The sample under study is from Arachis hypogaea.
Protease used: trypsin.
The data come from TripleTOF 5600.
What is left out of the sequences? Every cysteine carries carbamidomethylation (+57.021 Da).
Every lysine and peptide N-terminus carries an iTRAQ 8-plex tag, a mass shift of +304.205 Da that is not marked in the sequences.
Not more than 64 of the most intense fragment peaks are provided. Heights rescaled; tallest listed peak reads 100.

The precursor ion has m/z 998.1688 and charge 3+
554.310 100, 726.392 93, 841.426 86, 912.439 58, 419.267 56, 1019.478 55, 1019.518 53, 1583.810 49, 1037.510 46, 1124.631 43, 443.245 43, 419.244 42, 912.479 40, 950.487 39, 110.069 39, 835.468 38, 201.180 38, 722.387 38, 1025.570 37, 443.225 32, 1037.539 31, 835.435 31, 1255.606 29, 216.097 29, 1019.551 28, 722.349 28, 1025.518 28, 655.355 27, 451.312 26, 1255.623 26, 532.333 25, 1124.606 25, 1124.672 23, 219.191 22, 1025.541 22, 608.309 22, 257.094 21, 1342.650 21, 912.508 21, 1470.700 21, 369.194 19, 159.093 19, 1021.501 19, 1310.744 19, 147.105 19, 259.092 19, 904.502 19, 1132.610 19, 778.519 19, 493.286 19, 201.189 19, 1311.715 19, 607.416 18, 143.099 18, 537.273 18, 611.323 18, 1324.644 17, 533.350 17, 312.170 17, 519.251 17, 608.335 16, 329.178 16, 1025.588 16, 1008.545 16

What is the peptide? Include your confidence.
STDDLNSFASQLVSVVLADATPAGGPR
Confidence: almost certain

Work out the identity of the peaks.
554.310 -> y6 | 655.355 -> y7 | 726.392 -> y8 | 841.426 -> y9 | 912.439 -> y10 | 1025.541 -> y11 | 1124.606 -> y12 | 493.286 -> b2 | 608.309 -> b3 | 950.487 -> b6 | 1037.510 -> b7 | 1255.606 -> b9 | 1342.650 -> b10 | 1470.700 -> b11 | 1583.810 -> b12 | 312.170 -> y3-NH3 | 369.194 -> y4-NH3 | 537.273 -> y6-NH3 | 1019.478 -> b7-H2O | 1324.644 -> b10-H2O

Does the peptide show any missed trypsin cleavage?
Count: 0.

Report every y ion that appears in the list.
y6, y7, y8, y9, y10, y11 and y12.

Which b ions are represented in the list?
b2, b3, b6, b7, b9, b10, b11 and b12.

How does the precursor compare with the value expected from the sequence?
That is an error of -20.4 ppm, since the calculated m/z is 998.1891.